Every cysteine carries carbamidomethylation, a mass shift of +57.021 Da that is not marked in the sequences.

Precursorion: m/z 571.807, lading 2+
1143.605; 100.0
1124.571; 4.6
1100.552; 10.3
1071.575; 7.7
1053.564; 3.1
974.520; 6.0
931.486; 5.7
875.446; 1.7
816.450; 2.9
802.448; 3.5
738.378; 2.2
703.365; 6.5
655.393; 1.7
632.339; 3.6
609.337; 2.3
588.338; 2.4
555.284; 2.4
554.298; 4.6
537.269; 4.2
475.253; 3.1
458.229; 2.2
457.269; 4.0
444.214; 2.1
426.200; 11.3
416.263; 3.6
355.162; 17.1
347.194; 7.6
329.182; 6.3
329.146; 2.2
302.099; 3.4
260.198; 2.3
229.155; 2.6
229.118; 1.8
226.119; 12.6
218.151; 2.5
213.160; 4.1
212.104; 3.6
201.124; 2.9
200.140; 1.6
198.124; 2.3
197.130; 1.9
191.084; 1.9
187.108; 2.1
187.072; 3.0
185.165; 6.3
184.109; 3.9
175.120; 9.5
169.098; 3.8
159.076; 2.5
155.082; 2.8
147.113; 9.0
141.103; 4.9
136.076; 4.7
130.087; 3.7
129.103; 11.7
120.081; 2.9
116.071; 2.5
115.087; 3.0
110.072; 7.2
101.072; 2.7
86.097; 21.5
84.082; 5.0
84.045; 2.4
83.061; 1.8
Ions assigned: immonium K-NH3 (84.08); immonium L/I (86.10); y1-H2O (129.10); y1-NH3 (130.09); a2 (141.10); y1 (147.11); b2 (169.10); a3 (198.12); b3 (226.12); y2 (260.20); GGDV internal (329.15); y4-NH3 (457.27); b6-H2O (537.27); b6 (555.28); y6 (588.34); y7 (703.37); y8 (816.45); y10 (974.52); y11-H2O (1053.56); y11 (1071.58)
Call: APGTLDGGDVLK (99%)
Formula: C49H83N13O18 | Explained intensity: 30% | From protein: N(G),N(G)-dimethylarginine dimethylaminohydrolase (SRIMR7_32700, A0ABY3ZEQ8) | Protein positions: 110-121 | Neutral mass: 1141.599 Da

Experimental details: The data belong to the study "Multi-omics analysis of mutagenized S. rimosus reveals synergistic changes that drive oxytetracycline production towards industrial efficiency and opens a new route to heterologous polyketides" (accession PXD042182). The sample derives from Streptomyces rimosus subsp. rimosus. Recorded for this sample: material: cells. Proteolytic enzyme: trypsin. The instrument in this experiment was Q Exactive HF. Peaks come from MaxQuant's processed lists, in which most multiply charged fragments are given as 1+.